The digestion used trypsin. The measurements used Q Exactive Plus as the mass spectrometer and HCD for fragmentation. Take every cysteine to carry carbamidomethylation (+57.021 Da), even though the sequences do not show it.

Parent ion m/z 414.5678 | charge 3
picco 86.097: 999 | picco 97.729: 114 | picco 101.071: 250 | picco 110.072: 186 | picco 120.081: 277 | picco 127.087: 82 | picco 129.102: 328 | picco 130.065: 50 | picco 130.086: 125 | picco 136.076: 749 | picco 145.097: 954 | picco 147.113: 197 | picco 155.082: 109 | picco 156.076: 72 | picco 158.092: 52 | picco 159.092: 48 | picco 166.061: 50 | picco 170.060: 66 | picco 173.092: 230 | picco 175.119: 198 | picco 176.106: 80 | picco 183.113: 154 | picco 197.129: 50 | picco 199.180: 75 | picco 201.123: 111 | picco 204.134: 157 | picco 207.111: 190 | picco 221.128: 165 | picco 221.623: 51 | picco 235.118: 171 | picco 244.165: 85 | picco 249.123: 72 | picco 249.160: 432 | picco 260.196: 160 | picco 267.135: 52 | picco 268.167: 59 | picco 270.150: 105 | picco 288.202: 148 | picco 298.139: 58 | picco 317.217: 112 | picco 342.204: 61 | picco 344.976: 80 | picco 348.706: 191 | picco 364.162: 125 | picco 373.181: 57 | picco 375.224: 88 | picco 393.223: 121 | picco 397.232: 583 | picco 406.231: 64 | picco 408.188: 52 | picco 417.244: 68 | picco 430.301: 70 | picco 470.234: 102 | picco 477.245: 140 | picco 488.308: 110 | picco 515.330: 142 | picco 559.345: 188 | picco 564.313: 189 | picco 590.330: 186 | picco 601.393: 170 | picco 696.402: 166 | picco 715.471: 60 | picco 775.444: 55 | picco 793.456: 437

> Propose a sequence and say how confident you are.
TAYLPHELLGK - almost certain

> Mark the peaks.
immonium L/I at 86.097; immonium H at 110.072; y1-18 at 129.102; y1-17 at 130.086; immonium Y at 136.076; a2 at 145.097; y1 at 147.113; b2-18 at 155.082; b2 at 173.092; y2 at 204.134; int(PH) at 235.118; y3 at 317.217; y6^2 at 348.706; int(PHE) at 364.162; y7^2 at 397.232; y4 at 430.301; int(LPHE) at 477.245; y5 at 559.345; int(PHELL) at 590.330; y6 at 696.402; y7-18 at 775.444; y7 at 793.456
Another precursor seems to contribute: SERPPIFEIR, charge 3, m/z 415.23; its peaks: y1 at 175.119; y2 at 288.202; b3 at 373.181; y3 at 417.244; b4 at 470.234; y4 at 564.313